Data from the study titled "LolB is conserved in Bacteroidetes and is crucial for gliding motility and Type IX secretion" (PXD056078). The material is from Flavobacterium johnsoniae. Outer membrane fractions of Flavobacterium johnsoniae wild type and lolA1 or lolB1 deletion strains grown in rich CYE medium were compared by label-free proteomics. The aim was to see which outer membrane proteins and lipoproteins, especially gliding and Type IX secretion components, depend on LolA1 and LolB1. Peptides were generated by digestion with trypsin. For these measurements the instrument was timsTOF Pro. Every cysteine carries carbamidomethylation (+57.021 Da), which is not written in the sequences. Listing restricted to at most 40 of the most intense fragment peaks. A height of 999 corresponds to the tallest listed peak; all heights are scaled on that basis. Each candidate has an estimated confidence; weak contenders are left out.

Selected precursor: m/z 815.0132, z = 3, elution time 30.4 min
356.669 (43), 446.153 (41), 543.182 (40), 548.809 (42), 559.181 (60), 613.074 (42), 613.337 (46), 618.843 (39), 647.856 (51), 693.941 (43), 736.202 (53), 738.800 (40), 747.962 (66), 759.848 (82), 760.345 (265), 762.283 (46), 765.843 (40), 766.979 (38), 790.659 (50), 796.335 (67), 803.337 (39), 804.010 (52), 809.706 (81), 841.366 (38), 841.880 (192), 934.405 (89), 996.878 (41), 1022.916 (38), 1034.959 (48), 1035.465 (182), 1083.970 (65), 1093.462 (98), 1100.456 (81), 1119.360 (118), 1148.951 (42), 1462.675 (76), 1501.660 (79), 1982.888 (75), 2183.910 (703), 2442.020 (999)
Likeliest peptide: GW(ox)DSNWYGGNDYGDKLAEDHK - doubtful, 20% or GWDSNW(ox)YGGNDYGDKLAEDHK - doubtful, 15%
Measured neutral mass: 2442.018 Da
Identified fragments under the best match: y19 = 2183.910, y16++ = 934.405, y14++ = 759.848, y14-NH3 = 1501.660, y19-NH3++ = 1083.970, b5-NH3 = 559.181, y18++ = 1034.959, b6 = 762.283, b20++ = 1148.951, b18++ = 1022.916, y15++ = 841.366